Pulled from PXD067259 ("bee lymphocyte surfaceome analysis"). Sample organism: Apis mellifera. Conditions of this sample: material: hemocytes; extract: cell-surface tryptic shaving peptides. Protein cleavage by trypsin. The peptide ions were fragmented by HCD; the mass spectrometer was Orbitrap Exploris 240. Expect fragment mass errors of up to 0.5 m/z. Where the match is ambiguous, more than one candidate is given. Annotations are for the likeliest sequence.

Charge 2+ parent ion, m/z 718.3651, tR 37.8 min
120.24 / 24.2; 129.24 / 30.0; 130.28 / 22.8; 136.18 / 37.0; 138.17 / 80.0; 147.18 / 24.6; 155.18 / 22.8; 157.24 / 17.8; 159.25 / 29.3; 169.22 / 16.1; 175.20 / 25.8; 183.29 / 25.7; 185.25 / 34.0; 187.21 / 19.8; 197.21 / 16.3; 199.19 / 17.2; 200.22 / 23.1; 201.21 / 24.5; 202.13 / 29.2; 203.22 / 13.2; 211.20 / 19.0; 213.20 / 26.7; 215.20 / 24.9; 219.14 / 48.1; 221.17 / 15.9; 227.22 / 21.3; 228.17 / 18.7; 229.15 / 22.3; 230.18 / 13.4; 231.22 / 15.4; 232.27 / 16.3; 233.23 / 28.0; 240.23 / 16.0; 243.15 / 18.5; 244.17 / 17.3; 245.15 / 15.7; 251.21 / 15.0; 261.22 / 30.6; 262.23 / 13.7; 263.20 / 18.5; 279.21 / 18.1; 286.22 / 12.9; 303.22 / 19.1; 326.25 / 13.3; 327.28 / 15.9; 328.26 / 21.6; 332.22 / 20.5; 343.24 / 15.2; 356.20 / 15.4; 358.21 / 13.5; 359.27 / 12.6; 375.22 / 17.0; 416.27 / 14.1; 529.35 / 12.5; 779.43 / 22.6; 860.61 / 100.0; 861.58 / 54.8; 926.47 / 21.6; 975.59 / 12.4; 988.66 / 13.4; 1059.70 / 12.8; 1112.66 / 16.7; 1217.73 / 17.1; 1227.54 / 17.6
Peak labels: {"y1": 175.20, "y2": 232.27, "y3": 303.22, "y4": 416.27, "y5": 529.35, "y8": 860.61, "y9": 975.59, "y11": 1217.73, "b2": 219.14, "b3": 332.22, "y1-H2O": 157.24, "y2-NH3": 215.20, "y3-NH3": 286.22, "b2-H2O": 201.21, "Imm-F": 120.24, "y8 iso1": 861.58}
Peptide matches:
  AM[Oxidation]LEDPSFLIAGR (very strong)
Modifications: oxidation on M2; Calculated monoisotopic mass: 1434.7177 Da; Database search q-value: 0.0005; Protein: Dihydrolipoamide acetyltransferase component of pyruvate dehydrogenase complex (551631, A0A7M7R8J0); Position in protein: 601-613; Neutral mass: 1434.716 Da; Residues the ladder does not order: A1-M2, P6-F8